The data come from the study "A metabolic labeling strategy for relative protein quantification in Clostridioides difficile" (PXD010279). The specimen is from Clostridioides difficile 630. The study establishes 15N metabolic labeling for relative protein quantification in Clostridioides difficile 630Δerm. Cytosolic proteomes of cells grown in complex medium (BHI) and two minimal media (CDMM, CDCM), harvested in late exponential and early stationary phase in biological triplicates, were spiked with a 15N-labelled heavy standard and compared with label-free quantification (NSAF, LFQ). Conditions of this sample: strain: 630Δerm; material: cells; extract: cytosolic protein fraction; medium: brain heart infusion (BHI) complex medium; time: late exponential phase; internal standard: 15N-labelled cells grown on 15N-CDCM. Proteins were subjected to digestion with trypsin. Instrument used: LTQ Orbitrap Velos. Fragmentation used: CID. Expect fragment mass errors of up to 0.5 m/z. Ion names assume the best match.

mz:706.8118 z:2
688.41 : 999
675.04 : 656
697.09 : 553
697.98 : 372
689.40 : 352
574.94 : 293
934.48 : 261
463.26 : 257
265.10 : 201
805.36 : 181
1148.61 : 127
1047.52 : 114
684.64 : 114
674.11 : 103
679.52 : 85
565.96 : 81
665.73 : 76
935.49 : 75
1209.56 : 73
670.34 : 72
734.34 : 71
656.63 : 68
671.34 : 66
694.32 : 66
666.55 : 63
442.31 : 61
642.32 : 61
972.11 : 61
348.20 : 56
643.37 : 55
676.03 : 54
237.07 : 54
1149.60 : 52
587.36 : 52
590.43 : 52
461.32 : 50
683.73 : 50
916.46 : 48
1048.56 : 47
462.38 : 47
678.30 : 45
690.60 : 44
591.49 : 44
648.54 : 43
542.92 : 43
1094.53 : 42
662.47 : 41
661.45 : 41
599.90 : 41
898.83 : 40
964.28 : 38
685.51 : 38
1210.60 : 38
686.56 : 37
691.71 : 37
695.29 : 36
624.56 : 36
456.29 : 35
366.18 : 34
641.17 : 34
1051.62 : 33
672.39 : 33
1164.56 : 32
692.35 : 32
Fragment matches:
456.29,y4
587.36,y5
734.34,y6
805.36,y7
934.48,y8
1047.52,y9
1148.61,y10
574.94,y10²⁺
265.10,b2
366.18,b3
679.52,b6
1094.53,b9
1209.56,b10
916.46,y8-H2O
565.96,y10-H2O²⁺
348.20,b3-H2O
461.32,b4-H2O
590.43,b5-H2O
661.45,b6-H2O
935.49,y8 iso1
1048.56,y9 iso1
1149.60,y10 iso1
1210.60,b10 iso1
Top hit: TYTIEAM(+15.99)MHDGK [very likely, 85%]; alternatively TYTIEAMM(+15.99)HDGK [long shot, 10%]
Positional isomers that this scan does not fully resolve.
Bond coverage: 9 of 11
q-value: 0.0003
Taxon: Clostridioides difficile
Order taken from the database: T1-Y2, G11-K12